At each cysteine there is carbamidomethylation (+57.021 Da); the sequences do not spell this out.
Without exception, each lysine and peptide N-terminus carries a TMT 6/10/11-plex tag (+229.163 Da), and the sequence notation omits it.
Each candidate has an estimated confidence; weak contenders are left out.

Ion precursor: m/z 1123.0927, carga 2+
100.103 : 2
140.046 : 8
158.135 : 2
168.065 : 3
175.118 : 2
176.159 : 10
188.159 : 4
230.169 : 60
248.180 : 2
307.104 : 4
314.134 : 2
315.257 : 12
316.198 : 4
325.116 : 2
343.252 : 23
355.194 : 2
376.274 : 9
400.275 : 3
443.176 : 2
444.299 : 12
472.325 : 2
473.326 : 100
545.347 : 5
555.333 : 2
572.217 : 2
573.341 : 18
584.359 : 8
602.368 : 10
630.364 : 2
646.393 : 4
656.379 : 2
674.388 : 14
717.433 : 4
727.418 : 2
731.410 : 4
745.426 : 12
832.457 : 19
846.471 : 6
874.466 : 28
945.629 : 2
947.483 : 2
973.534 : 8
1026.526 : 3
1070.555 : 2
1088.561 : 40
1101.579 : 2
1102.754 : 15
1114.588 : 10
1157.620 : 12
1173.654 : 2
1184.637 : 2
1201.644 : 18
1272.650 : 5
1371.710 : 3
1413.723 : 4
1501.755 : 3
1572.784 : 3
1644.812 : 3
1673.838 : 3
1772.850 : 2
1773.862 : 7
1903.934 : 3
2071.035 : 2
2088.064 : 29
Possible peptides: {"LTETAEVDLPDTEEPK": "99%"}
Modifications: only the fixed ones
Monoisotopic mass: 2244.1779 Da
Mass error: -3.1 ppm
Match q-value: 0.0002
Neutral mass: 2244.171 Da
Order taken from the database: none
Peak annotations: 230.169 -> cleaved tag; 314.134 -> int(PDT); 315.257 -> a1; 343.252 -> b1; 376.274 -> y1; 443.176 -> int(PDTE); 444.299 -> b2; 473.326 -> y2; 545.347 -> a3; 555.333 -> b3-H2O; 572.217 -> int(PDTEE); 573.341 -> b3; 584.359 -> y3-H2O; 602.368 -> y3; 646.393 -> a4; 656.379 -> b4-H2O; 674.388 -> b4; 717.433 -> a5; 727.418 -> b5-H2O; 731.410 -> y4; 745.426 -> b5; 832.457 -> y5; 846.471 -> a6; 874.466 -> b6; 947.483 -> y6; 973.534 -> b7; 1026.526 -> y7-H2O; 1070.555 -> b8-H2O; 1088.561 -> b8; 1157.620 -> y8; 1173.654 -> a9; 1201.644 -> b9; 1272.650 -> y9; 1371.710 -> y10; 1413.723 -> b11; 1772.850 -> b14

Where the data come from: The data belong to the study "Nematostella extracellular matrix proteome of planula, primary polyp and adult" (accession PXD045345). Source organism: Nematostella vectensis. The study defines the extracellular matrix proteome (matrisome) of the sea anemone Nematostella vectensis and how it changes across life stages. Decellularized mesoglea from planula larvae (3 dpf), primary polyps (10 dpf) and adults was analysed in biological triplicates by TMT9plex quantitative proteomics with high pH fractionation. Recorded for this sample: material: decellularized mesoglea (extracellular matrix). Protease for the digest: trypsin. Instrument used: Q Exactive.